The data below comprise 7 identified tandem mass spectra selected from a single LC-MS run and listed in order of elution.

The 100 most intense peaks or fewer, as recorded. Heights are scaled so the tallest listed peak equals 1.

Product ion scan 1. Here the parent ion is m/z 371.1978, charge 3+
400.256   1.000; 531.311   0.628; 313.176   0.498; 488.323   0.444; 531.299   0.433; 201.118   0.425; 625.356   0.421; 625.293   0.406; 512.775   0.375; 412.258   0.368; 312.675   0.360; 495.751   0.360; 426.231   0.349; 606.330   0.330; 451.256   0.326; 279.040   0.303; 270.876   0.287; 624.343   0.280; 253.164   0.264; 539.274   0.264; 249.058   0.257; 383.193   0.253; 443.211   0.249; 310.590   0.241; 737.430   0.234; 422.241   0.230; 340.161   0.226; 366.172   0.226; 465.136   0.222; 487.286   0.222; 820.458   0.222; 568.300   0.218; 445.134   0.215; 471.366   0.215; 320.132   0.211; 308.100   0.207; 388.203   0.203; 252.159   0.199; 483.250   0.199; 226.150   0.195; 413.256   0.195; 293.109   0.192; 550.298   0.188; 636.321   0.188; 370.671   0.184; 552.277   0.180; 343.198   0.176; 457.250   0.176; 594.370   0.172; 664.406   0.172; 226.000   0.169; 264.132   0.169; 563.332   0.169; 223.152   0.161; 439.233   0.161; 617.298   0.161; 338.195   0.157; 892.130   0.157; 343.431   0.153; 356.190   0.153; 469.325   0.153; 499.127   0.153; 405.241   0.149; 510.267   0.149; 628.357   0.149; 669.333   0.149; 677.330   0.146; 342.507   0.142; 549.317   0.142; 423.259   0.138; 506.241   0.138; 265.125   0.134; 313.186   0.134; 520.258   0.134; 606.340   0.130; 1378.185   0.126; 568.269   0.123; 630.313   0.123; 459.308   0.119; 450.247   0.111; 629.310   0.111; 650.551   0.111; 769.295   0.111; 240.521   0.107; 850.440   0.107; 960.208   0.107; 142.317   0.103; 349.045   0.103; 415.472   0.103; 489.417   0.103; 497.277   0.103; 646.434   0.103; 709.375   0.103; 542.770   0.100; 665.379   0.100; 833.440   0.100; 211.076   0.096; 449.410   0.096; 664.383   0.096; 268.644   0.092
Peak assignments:
  400.256 y4
  487.286 y5 +S
  624.343 y6 +H
  312.675 y6 2+
  737.430 y7 +L
  512.775 y10 2+ +GET
  625.293 b6
  606.340 y6-H2O
  820.458 y8-H2O
  510.267 b10-NH3 2+
Proposed sequence: SGETLHSPKVG
Estimated confidence: very strong, 99%
Bonds covered: 5 of 10
Source protein: Alpha-2-HS-glycoprotein (Ahsg, P29699)
Residues whose order the peaks leave open: G2-T4, P8-G11

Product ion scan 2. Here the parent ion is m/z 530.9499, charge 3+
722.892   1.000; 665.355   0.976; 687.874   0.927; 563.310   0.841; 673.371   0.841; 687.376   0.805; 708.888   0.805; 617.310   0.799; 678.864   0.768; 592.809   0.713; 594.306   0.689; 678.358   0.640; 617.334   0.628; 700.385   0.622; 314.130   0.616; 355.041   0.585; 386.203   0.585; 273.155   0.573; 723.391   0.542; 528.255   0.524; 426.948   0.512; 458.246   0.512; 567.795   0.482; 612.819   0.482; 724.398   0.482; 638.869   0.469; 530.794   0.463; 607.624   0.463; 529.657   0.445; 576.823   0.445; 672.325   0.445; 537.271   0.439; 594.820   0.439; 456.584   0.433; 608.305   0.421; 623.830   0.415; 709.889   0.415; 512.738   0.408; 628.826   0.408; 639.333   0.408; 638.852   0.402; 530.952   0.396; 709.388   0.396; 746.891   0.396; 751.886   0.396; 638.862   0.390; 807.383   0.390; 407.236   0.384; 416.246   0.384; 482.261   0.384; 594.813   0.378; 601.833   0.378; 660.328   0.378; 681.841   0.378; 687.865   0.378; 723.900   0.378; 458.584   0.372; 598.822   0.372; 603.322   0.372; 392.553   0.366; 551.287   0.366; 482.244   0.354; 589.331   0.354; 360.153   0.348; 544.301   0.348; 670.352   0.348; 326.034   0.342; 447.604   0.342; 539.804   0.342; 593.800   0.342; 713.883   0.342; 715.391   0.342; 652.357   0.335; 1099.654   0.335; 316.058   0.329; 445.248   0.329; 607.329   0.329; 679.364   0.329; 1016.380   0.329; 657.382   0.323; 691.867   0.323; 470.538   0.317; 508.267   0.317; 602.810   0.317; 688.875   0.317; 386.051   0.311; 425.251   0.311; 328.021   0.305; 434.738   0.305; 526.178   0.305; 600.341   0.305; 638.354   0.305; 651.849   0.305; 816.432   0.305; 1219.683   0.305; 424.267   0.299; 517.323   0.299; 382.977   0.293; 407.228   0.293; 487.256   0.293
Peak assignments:
  386.203 y4
  487.256 y5 +T
  592.809 y11 2+
  407.236 b4
  544.301 b5 +H
  657.382 b6 +L
  603.322 b11 2+
  651.849 b12 2+ +P
  687.376 b13 2+ +A
  722.892 b14 2+ +A
  594.820 b11-NH3 2+
  678.358 b13-H2O 2+
  678.864 b13-NH3 2+
  713.883 b14-H2O 2+
  530.952 precursor 3+
  679.364 b13-NH3 2+ isotope
  687.874 b13 2+ isotope
  723.391 b14 2+ isotope
Proposed sequence: VLGHHLGKDFTPAAQ
Estimated confidence: very strong, 99%
Bonds covered: 8 of 14
Residues whose order the peaks leave open: V1-H4, G7-F10

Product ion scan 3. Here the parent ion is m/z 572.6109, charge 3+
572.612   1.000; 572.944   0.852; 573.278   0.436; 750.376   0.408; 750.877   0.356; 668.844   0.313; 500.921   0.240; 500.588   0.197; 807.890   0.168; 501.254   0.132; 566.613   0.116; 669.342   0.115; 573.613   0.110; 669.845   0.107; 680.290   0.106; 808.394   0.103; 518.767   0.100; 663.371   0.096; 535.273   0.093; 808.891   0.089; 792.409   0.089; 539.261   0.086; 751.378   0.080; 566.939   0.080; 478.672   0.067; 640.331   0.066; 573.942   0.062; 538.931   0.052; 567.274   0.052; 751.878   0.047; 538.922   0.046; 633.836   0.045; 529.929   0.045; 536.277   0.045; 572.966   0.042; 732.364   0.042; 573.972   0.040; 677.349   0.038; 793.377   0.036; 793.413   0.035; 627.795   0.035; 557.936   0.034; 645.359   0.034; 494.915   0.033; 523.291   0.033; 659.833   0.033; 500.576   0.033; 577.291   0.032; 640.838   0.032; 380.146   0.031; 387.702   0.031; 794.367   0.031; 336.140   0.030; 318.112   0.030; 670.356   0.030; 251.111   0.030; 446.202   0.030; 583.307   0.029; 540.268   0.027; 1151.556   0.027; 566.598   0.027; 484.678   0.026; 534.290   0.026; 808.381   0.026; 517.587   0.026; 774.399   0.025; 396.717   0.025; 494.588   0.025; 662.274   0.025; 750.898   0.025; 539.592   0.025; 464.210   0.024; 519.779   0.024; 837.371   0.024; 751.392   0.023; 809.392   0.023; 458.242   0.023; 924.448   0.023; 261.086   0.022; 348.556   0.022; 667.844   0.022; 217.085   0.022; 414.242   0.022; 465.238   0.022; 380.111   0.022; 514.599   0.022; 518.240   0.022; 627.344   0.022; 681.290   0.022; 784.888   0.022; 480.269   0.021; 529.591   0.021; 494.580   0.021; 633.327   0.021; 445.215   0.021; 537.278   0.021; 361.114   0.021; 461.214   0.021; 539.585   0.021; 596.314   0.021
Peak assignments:
  336.140 y3 +TSE
  535.273 y5 +AK
  663.371 y6 +K
  792.409 y7 +E
  518.767 y9 2+ +LM
  1151.556 y10 +D
  640.331 y11 2+ +K
  668.844 y12 2+ +G
  750.376 y13 2+ +Y
  500.588 y13 3+
  807.890 y14 2+ +D
  538.931 y14 3+
  217.085 b2 +TD
  380.146 b3 +Y
  680.290 b6 +GKD
  793.377 b7 +L
  784.888 b14 2+
  518.240 y5-NH3
  645.359 y6-H2O
  774.399 y7-H2O
  387.702 y7-H2O 2+
  659.833 y12-H2O 2+
  662.274 b6-H2O
  732.364 b13-H2O 2+
  566.613 precursor-H2O 3+
  566.939 precursor-NH3 3+
  572.612 precursor 3+
  500.921 y13 3+ isotope
  501.254 y13 3+ 2nd isotope
  536.277 y5 isotope
  537.278 y5 2nd isotope
  539.261 y14 3+ isotope
  539.592 y14 3+ 2nd isotope
  567.274 precursor-NH3 3+ isotope
  572.944 precursor 3+ isotope
  573.278 precursor 3+ 2nd isotope
  573.613 precursor 3+ 3rd isotope
  640.838 y11 2+ isotope
  669.342 y12 2+ isotope
  669.845 y12 2+ 2nd isotope
  681.290 b6 isotope
  750.877 y13 2+ isotope
  751.378 y13 2+ 2nd isotope
  751.878 y13 2+ 3rd isotope
  793.413 y7 isotope
  808.394 y14 2+ isotope
  808.891 y14 2+ 2nd isotope
  809.392 y14 2+ 3rd isotope
Proposed sequence: TDYGKDLMEKAKTSE
Estimated confidence: very strong, 99%
Bonds covered: 12 of 14
Source protein: Apolipoprotein A-II (Apoa2, P09813)
Residues whose order the peaks leave open: A11-K12, T13-S14

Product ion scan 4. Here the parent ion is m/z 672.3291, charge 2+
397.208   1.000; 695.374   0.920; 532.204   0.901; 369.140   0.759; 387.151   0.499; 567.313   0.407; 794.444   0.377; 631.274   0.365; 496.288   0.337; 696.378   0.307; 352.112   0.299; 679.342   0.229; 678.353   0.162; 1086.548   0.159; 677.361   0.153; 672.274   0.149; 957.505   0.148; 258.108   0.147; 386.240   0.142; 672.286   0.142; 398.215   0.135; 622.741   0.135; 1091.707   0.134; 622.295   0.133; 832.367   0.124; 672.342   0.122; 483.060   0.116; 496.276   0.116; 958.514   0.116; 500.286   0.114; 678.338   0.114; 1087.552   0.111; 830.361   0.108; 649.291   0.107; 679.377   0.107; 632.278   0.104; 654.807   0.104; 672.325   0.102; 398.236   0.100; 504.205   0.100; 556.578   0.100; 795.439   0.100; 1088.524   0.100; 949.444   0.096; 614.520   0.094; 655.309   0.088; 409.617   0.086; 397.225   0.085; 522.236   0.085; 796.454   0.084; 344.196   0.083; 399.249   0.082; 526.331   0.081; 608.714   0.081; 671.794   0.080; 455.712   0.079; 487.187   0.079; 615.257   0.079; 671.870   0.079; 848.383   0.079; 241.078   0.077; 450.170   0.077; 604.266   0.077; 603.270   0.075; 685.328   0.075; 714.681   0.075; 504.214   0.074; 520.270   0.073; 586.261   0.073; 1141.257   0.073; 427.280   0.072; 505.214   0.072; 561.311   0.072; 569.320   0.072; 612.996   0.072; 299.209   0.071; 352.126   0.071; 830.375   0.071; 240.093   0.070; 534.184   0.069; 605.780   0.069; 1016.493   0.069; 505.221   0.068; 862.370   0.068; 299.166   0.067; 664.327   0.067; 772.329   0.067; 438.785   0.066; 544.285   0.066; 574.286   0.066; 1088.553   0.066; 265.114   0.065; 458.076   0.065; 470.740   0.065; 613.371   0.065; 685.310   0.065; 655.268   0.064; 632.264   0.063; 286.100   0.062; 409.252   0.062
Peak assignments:
  397.208 y3 +KSY
  496.276 y4 +V
  567.313 y5 +A
  695.374 y6 +Q
  794.444 y7 +V
  957.505 y8 +Y
  1086.548 y9 +E
  258.108 b2 +EQ
  387.151 b3 +E
  848.383 b7
  677.361 y6-H2O
  678.353 y6-NH3
  470.740 y8-NH3 2+
  369.140 b3-H2O
  532.204 b4-H2O
  631.274 b5-H2O
  830.375 b7-H2O
  672.325 precursor 2+
  299.209 int. AVK
  386.240 int. AVKS
  398.215 y3 isotope
  632.278 b5-H2O isotope
  696.378 y6 isotope
  958.514 y8 isotope
  1087.552 y9 isotope
  1088.553 y9 2nd isotope
Proposed sequence: EQEYVQAVKSY
Estimated confidence: very strong, 99%
Bonds covered: 7 of 10
Source protein: Annexin A1 (Anxa1, P10107)
Residues whose order the peaks leave open: E1-Q2, K9-Y11

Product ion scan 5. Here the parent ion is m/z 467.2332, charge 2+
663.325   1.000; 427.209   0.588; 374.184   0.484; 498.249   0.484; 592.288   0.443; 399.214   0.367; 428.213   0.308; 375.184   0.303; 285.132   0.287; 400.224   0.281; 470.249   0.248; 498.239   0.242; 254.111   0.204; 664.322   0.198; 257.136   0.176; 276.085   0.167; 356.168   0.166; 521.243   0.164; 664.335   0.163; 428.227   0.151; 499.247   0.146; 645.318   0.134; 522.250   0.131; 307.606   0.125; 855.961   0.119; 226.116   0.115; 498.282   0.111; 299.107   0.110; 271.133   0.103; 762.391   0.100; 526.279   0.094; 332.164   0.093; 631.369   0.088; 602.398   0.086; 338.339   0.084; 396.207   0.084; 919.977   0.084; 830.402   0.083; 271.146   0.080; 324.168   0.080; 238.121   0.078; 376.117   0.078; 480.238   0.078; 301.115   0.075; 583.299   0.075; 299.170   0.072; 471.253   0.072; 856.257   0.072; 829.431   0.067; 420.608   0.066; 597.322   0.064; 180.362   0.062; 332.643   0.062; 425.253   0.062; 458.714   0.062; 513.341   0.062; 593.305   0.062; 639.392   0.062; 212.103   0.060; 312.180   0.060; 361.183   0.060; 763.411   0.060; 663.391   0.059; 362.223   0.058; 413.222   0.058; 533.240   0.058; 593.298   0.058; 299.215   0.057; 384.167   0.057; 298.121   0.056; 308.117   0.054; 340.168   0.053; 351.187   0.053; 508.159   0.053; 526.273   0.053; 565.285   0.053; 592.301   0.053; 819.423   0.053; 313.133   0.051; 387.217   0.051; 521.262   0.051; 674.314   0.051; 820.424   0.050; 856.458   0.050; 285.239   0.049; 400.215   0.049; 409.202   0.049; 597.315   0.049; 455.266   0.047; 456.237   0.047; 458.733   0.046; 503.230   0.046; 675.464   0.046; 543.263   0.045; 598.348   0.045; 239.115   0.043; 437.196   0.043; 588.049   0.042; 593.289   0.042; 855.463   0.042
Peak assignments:
  374.184 y3 +HAF
  521.243 y4 +F
  592.288 y5 +A
  663.325 y6 +A
  332.164 y6 2+
  762.391 y7 +V
  819.423 y8 +G
  271.146 b3 +NGV
  413.222 b5 +AA
  254.111 b3-NH3
  324.168 b4-H2O
  543.263 b6-NH3
  340.168 b7-H2O 2+
  458.714 precursor-NH3 2+
  299.170 int. GVAA
  427.209 int. AAFH
  428.213 int. AAFH isotope
  593.289 y5 isotope
  664.322 y6 isotope
  820.424 y8 isotope
Proposed sequence: NGVAAFHAF
Estimated confidence: very strong, 99%
Bonds covered: 6 of 8
Source protein: Regulator of G-protein signaling 16 (Rgs16, P97428)
Residues whose order the peaks leave open: H7-F9

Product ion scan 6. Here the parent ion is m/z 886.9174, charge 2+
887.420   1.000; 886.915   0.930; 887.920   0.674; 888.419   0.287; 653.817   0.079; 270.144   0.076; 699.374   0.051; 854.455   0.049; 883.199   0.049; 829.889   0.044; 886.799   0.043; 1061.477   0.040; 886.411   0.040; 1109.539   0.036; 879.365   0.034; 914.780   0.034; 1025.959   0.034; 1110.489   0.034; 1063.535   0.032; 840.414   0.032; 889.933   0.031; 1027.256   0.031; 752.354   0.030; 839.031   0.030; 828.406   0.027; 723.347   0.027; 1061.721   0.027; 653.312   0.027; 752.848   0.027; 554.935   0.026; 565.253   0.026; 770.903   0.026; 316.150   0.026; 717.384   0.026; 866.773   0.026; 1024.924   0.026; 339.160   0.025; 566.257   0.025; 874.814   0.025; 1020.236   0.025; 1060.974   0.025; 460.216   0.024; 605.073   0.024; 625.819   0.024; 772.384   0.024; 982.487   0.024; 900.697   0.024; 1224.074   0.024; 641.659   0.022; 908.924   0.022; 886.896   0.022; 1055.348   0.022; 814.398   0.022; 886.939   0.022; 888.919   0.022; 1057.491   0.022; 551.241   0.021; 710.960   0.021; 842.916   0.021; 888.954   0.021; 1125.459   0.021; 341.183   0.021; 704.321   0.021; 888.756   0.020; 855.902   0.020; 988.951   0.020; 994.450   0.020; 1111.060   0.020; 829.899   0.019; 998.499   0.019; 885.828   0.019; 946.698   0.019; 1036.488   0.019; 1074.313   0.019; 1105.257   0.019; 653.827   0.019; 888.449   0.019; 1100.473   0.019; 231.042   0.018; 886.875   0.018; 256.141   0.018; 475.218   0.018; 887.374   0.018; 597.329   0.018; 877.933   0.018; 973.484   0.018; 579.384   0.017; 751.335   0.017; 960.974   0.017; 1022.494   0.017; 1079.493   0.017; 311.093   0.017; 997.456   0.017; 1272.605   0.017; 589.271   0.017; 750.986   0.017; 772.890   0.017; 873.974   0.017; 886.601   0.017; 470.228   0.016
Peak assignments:
  270.144 y3 +PGP
  341.183 y4 +A
  470.228 y5 +E
  699.374 y7 +TK
  828.406 y8 +E
  1022.494 y10 +GH
  653.312 y12 2+ +PW
  565.253 b5
  751.335 b6 +W
  752.354 b13 2+
  723.347 a6
  886.915 precursor 2+
  887.420 precursor 2+ isotope
  887.920 precursor 2+ 2nd isotope
  888.419 precursor 2+ 3rd isotope
Proposed sequence: (pyro)-QLQDPWGHETKEAPGP
Estimated confidence: strong, 90%
Bonds covered: 8 of 15
Source protein: P-selectin glycoprotein ligand 1 (Selplg, Q62170)
Residues whose order the peaks leave open: Q1-D4, G7-H8, T10-K11, P14-P16

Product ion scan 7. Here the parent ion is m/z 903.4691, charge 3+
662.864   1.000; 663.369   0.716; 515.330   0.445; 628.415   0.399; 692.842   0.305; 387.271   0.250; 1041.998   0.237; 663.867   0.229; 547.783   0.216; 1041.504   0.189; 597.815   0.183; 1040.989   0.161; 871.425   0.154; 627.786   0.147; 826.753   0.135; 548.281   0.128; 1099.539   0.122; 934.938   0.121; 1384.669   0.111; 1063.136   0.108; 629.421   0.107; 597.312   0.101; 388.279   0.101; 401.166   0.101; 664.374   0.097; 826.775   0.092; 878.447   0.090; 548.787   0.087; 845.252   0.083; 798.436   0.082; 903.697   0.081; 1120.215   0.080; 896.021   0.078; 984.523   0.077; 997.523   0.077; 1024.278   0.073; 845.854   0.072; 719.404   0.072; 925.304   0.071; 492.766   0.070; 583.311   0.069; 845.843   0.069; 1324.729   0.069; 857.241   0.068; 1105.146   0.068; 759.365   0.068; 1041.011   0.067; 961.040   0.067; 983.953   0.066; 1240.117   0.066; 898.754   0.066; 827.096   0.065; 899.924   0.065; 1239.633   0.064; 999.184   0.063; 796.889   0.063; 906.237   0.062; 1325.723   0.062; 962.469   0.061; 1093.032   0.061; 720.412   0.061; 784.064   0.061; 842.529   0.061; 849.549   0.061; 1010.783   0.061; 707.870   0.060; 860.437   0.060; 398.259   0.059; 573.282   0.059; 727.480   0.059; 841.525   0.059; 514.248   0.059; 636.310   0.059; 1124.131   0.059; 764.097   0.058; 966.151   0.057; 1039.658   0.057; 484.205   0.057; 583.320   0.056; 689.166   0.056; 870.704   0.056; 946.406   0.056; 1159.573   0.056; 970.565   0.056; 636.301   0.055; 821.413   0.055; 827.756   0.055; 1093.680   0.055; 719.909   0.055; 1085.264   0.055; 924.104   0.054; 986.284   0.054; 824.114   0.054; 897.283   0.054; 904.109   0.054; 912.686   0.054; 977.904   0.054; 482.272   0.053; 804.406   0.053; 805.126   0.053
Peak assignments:
  387.271 y3 +RVL
  515.330 y4 +Q
  628.415 y5 +L
  727.480 y6 +V
  841.525 y7 +N
  970.565 y8 +E
  1324.729 y11 +PEQ
  662.864 y11 2+
  719.404 y12 2+ +L
  871.425 b8
  984.523 b9 +L
  492.766 b9 2+
  1099.539 b10 +D
  636.301 b12 2+ +GD
  1384.669 b13 +L
  692.842 b13 2+
  1040.989 b19 2+
  1239.633 b22 2+ +LQR
  627.786 b12-NH3 2+
  796.889 b15-H2O 2+
  401.166 int. LDGD
  484.205 int. PEQE
  629.421 y5 isotope
  663.369 y11 2+ isotope
  663.867 y11 2+ 2nd isotope
  664.374 y11 2+ 3rd isotope
  719.909 y12 2+ isotope
  720.412 y12 2+ 2nd isotope
  842.529 y7 isotope
  1325.723 y11 isotope
Proposed sequence: (ac)-SMNKGPTLLDGDLPEQENVLQRVL
Estimated confidence: very strong, 99%
Bonds covered: 12 of 23
Source protein: Perilipin-1 (Plin1, Q8CGN5)
Residues whose order the peaks leave open: S1-L8, G11-D12, P14-Q16, V23-L24

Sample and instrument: Derived from Mus musculus. Digestion enzyme: none used. Spectra from timsTOF HT.